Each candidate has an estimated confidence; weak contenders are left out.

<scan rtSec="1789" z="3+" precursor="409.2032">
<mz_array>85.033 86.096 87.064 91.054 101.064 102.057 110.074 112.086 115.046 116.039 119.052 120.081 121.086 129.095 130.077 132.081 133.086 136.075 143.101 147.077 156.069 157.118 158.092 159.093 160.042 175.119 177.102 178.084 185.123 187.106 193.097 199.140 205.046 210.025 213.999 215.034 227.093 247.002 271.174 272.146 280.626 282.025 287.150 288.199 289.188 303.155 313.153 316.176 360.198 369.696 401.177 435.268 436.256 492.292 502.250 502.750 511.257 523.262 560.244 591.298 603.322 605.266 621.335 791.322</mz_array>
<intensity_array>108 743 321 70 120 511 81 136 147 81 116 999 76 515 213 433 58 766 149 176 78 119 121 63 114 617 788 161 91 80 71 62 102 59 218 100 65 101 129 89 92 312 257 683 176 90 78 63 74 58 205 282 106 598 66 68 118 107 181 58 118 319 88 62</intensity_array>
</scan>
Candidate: [Carbamidomethyl]-FREDEGFLR
Probability: 45%
Runners-up: FRED[Carbamidomethyl]EGFLR - 20%; FRE[Carbamidomethyl]DEGFLR - 20%
Too few site-determining ions to place the modification firmly.
Source protein: Potassium voltage-gated channel subfamily A member 3 (Kcna3, P16390)
Residues: 150-158
Organism: Mus musculus
Marked peaks under the best match:
86.10: Imm-L/I
112.09: Imm-R-NH3
120.08: Imm-F
121.09: Imm-F isotope
158.09: y1-NH3
175.12: y1
177.10: a1
271.17: y2-NH3
288.20: y2
401.18: int RED
435.27: y3
492.29: y4
502.25: y8-H2O^2+
502.75: y8-NH3^2+
511.26: y8^2+
603.32: y5-H2O
605.27: b4
621.34: y5
791.32: b6

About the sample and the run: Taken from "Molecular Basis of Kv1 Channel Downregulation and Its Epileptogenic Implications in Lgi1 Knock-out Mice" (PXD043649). This one is from Mus musculus. Recorded for this sample: extract: anti-Kv1.2 immunoprecipitate (CHAPS-solubilised). Enzyme used for proteolysis: trypsin. Instrument of acquisition: Q Exactive.